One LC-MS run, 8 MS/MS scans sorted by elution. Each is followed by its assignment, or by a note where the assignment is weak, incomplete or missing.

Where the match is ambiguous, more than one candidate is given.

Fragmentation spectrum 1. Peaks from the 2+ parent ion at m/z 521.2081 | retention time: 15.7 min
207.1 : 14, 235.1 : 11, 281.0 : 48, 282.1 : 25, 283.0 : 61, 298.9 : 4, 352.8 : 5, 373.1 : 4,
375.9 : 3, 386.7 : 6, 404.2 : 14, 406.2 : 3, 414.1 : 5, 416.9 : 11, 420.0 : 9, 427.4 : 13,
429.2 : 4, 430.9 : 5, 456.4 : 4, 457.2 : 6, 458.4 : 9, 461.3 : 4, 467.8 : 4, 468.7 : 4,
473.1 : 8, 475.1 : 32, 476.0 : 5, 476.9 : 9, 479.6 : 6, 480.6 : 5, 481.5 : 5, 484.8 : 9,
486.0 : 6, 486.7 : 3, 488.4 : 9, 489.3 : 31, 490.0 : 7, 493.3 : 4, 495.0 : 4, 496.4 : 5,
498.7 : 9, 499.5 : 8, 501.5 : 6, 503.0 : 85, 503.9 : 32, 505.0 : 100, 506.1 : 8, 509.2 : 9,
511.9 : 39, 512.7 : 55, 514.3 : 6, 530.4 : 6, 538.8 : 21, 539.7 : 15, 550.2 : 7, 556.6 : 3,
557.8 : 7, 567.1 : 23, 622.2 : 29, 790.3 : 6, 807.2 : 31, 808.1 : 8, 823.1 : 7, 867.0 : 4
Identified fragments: 475.1 [y4+]; 622.2 [y5+ +M(+15.99)]; 807.2 [y7+ +GQ]; 404.2 [y7++]; 235.1 [b2+ +M(+31.99)A]; 420.0 [b4+ +GQ]; 567.1 [b5+ +M(+15.99)]; 457.2 [y4-H2O+]; 790.3 [y7-NH3+]; 550.2 [b5-NH3+]; 207.1 [a2+]; 511.9 [precursor-H2O++]; 476.0 [y4+ M+1]; 808.1 [y7+ M+1]
Leading candidate: M(+31.99)AGQM(+15.99)GNER [strong, 85%]; alternatively other [very weak, 15%]
Modifications: dioxidation on M1 and oxidation on M5; Matched intensity: 25%; Bonds covered: 3 of 8; Protein: Large ribosomal subunit protein uL3 (rplC, P60440); Residues: 161-169; Observed mass: 1040.402 Da

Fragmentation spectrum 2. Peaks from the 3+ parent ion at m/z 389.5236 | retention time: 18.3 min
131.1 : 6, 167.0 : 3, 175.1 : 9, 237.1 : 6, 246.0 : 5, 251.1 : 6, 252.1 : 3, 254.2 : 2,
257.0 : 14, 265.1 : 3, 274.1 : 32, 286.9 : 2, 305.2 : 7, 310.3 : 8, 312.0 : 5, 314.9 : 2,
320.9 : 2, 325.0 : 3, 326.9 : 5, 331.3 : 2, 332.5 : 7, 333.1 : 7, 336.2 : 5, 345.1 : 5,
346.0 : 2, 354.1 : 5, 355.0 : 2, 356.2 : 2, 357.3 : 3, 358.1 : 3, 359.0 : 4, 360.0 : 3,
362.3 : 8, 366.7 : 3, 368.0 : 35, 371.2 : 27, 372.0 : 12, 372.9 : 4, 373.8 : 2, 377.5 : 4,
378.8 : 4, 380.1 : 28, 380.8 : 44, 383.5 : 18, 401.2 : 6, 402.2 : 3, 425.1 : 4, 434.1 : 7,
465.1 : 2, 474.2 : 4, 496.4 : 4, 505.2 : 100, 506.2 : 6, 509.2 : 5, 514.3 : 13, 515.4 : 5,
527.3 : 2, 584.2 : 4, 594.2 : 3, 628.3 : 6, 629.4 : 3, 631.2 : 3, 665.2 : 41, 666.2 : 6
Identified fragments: 175.1 [y1+ +R]; 594.2 [b5+]; 371.2 [b6++ +M(+15.99)]; 383.5 [precursor-H2O+++]
Leading candidate: HNVNEM(+15.99)IHR via the M+1 peak [moderate, 70%]; alternatively other [very weak, 30%]
Observed mass: 1165.549 Da (M+1 peak)

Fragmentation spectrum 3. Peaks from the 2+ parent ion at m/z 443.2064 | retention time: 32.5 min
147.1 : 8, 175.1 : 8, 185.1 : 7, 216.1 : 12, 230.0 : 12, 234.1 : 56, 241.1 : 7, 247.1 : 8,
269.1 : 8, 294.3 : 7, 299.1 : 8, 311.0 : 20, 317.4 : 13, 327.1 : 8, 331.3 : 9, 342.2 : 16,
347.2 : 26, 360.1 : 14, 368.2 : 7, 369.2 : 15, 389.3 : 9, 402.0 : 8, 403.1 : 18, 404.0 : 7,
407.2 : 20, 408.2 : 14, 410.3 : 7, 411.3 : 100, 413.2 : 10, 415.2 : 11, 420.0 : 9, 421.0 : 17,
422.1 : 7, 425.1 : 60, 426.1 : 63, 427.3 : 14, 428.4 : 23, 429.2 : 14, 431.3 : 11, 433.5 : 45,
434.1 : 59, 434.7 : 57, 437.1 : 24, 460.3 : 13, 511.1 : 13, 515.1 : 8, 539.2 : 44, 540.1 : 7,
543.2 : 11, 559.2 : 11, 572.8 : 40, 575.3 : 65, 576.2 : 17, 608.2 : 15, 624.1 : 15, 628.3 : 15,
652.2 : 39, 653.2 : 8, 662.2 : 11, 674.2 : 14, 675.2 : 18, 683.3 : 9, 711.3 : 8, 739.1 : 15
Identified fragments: 147.1 [y1+ +K]; 234.1 [y2+ +S]; 347.2 [y3+ +I]; 460.3 [y4+ +L]; 575.3 [y5+ +D]; 311.0 [b2+ +M(+15.99)M(+31.99)]; 426.1 [b3+ +D]; 539.2 [b4+ +L]; 652.2 [b5+ +I]; 216.1 [y2-H2O+]; 711.3 [a6+]; 434.1 [precursor-H2O++]; 540.1 [b4+ M+1]; 576.2 [y5+ M+1]; 653.2 [b5+ M+1]
Leading candidate: M(+15.99)M(+31.99)DLISK [strong, 90%]
Modifications: oxidation on M1 and dioxidation on M2; Matched intensity: 35%; Bonds covered: 5 of 6; Protein: PTS system mannose-specific EIIAB component (manX, P69799); Residues: 314-320; Observed mass: 884.398 Da

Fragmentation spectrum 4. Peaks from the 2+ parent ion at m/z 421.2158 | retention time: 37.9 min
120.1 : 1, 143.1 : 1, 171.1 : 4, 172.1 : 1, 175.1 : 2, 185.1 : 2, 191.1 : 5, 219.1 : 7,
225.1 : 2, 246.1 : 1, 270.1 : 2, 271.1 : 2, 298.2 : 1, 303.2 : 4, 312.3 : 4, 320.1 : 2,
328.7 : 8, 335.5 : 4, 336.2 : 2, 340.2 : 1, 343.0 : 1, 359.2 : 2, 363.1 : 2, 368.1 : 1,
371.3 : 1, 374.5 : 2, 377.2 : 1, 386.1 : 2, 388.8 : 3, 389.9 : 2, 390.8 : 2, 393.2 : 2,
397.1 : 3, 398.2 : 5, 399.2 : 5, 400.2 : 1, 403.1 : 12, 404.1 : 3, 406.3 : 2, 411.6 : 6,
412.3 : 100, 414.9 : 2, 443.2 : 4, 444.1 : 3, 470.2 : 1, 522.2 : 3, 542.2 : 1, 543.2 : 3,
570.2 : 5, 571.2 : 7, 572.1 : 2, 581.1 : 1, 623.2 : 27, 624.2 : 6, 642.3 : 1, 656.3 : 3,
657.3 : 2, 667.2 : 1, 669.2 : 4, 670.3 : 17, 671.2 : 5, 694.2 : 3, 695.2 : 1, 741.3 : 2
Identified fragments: 175.1 [y1+ +R]; 522.2 [y4+ +M(+31.99)LA]; 623.2 [y5+ +T]; 312.3 [y5++]; 694.2 [y6+ +A]; 219.1 [b2+ +FA]; 191.1 [a2+]; 412.3 [precursor-H2O++]; 624.2 [y5+ M+1]; 695.2 [y6+ M+1]
Leading candidate: FATM(+31.99)LAR [strong, 90%]
Modifications: dioxidation on M4; Matched intensity: 49%; Bonds covered: 4 of 6; Protein: Tellurite methyltransferase (tehB, P25397); Residues: 189-195; Observed mass: 840.417 Da

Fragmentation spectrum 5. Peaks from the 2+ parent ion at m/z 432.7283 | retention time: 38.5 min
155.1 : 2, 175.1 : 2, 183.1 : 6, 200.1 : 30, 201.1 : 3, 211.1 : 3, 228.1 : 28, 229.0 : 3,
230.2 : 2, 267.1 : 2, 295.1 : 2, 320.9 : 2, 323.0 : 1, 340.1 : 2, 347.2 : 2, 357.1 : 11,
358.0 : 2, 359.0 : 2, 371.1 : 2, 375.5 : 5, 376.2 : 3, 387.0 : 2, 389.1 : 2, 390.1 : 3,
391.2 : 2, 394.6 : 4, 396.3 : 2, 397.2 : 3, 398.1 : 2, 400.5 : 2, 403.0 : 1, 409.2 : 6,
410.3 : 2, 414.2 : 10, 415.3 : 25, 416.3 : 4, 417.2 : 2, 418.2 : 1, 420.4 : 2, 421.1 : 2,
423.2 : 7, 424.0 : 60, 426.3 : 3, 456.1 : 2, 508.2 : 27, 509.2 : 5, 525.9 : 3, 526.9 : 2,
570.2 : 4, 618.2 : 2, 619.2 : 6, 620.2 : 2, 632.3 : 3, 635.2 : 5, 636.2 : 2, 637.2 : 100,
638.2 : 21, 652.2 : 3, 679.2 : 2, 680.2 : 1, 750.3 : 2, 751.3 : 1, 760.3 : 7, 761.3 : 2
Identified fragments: 409.2 [y3+ +M(+31.99)VK]; 508.2 [y4+ +V]; 637.2 [y5+ +E]; 750.3 [y6+ +L]; 357.1 [b3+ +NLE]; 456.1 [b4+ +V]; 619.2 [b5+ +M(+31.99)]; 211.1 [b2-NH3+]; 340.1 [b3-NH3+]; 200.1 [a2+]; 228.1 [b2+ or y2-H2O+]; 424.0 [precursor-H2O++]; 358.0 [b3+ M+1]; 410.3 [y3+ M+1]; 509.2 [y4+ M+1]; 638.2 [y5+ M+1]
Leading candidate: NLEVM(+31.99)VK [moderate, 80%]; alternatively other [very weak, 20%]
Observed mass: 863.442 Da

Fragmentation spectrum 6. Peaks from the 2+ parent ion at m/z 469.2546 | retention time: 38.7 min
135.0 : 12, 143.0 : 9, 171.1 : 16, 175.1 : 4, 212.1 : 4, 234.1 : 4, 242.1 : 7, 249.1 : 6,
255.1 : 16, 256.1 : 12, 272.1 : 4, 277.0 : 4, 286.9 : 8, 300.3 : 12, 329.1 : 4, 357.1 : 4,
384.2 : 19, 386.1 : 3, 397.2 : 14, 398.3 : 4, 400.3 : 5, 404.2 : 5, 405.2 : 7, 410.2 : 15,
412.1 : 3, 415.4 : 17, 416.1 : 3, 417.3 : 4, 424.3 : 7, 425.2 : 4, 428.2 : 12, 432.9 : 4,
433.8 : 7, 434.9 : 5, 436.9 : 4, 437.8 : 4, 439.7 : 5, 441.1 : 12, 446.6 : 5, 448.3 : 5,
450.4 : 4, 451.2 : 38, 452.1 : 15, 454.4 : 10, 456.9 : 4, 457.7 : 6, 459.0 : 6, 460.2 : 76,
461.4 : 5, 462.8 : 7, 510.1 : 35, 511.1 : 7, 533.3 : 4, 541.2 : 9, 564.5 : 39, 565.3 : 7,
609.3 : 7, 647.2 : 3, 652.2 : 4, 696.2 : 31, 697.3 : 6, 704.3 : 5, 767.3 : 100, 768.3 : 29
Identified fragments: 234.1 [y2+ +SK]; 397.2 [y3+ +M(+31.99)]; 510.1 [y4+ +L]; 609.3 [y5+ +V]; 696.2 [y6+ +S]; 767.3 [y7+ +A]; 384.2 [y7++]; 171.1 [b2+ +AV]; 242.1 [b3+ +A]; 329.1 [b4+ +S]; 428.2 [b5+ +V]; 541.2 [b6+ +L]; 704.3 [b7+ +M(+31.99)]; 410.2 [b5-H2O+]; 143.0 [a2+]; 460.2 [precursor-H2O++]; 398.3 [y3+ M+1]; 511.1 [y4+ M+1]; 697.3 [y6+ M+1]; 768.3 [y7+ M+1]
Leading candidate: AVASVLM(+31.99)SK [strong, 90%]
Modifications: dioxidation on M7; Matched intensity: 54%; Bonds covered: 6 of 8; Protein: Bifunctional aldehyde-alcohol dehydrogenase AdhE (adhE, P0A9Q8); Residues: 230-238; Observed mass: 936.495 Da

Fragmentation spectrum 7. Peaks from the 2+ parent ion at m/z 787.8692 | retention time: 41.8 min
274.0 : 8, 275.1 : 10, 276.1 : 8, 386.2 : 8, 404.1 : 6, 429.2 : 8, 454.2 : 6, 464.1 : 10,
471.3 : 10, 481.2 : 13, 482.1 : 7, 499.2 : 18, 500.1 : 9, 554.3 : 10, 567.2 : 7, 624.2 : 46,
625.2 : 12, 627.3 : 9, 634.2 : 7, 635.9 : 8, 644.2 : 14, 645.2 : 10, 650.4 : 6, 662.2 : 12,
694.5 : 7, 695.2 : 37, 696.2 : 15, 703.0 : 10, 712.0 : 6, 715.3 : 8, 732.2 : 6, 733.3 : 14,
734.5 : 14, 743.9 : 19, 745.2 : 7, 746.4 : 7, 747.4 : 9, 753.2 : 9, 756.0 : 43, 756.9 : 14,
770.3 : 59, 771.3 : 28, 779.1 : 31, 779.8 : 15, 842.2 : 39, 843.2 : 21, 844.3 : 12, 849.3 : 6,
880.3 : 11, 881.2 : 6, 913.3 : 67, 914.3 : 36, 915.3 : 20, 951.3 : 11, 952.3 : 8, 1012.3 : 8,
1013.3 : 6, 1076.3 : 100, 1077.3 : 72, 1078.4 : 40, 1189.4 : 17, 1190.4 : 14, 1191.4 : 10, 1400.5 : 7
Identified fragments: 404.1 [y3+ +QTR]; 567.2 [y4+ +M(+31.99)]; 624.2 [y5+ +G]; 695.2 [y6+ +A]; 842.2 [y7+ +M(+15.99)]; 913.3 [y8+ +A]; 1076.3 [y9+ +Y]; 1189.4 [y10+ +I]; 386.2 [b4+]; 499.2 [b5+ +I]; 662.2 [b6+ +Y]; 733.3 [b7+ +A]; 880.3 [b8+ +M(+15.99)]; 951.3 [b9+ +A]; 1400.5 [b13+]; 481.2 [b5-H2O+]; 644.2 [b6-H2O+]; 715.3 [b7-H2O+]; 634.2 [a6+]; 779.1 [precursor-H2O++]; 625.2 [y5+ M+1]; 696.2 [y6+ M+1]; 843.2 [y7+ M+1]; 881.2 [b8+ M+1]; 914.3 [y8+ M+1]; 952.3 [b9+ M+1]; 1077.3 [y9+ M+1]; 1190.4 [y10+ M+1]
Leading candidate: LGSQIYAM(+15.99)AGM(+31.99)QTR [strong, 90%]
Modifications: oxidation on M8 and dioxidation on M11; Matched intensity: 58%; Bonds covered: 9 of 13; Protein: Cytochrome bo(3) ubiquinol oxidase subunit 2 (cyoA, P0ABJ1); Residues: 179-192; Observed mass: 1573.724 Da

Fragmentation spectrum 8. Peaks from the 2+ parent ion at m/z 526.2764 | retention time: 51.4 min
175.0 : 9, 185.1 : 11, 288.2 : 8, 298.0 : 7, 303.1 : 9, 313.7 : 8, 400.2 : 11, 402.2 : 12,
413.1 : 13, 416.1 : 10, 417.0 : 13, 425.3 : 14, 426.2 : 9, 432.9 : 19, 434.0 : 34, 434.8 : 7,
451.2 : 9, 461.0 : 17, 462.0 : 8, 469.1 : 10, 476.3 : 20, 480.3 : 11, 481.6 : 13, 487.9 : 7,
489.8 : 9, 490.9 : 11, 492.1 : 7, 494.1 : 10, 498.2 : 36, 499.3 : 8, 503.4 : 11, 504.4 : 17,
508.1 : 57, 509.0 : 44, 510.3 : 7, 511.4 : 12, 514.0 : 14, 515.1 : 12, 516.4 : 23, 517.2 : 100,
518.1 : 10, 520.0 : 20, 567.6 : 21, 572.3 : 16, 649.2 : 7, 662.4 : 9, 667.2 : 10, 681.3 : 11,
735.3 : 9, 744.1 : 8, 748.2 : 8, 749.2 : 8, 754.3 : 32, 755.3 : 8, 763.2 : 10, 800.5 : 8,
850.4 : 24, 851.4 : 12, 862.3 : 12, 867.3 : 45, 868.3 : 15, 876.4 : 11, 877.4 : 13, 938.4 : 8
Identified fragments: 175.0 [y1+ +R]; 504.4 [y4+ +TID]; 667.2 [y5+ +M(+31.99)]; 754.3 [y6+ +S]; 867.3 [y7+ +L]; 434.0 [y7++]; 938.4 [y8+ +A]; 185.1 [b2+ +LA]; 298.0 [b3+ +L]; 877.4 [b8+]; 850.4 [y7-NH3+]; 517.2 [precursor-H2O++]; 755.3 [y6+ M+1]; 851.4 [y7-NH3+ M+1]; 868.3 [y7+ M+1]
Leading candidate: LALSM(+31.99)TIDR [strong, 85%]; alternatively other [very weak, 15%]
Modifications: dioxidation on M5; Matched intensity: 34%; Bonds covered: 6 of 8; Protein: Periplasmic murein peptide-binding protein MppA (mppA, P77348); Residues: 311-319; Observed mass: 1050.538 Da

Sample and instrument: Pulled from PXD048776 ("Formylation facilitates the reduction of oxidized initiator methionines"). Biological source: Escherichia coli. The sample: method: C18 nanoLC, Orbitrap Fusion Lumos, positive mode, DDA CID. Digestion protease: trypsin. Tandem mass spectra were obtained by CID. Fragment m/z values are accurate only to about 0.5.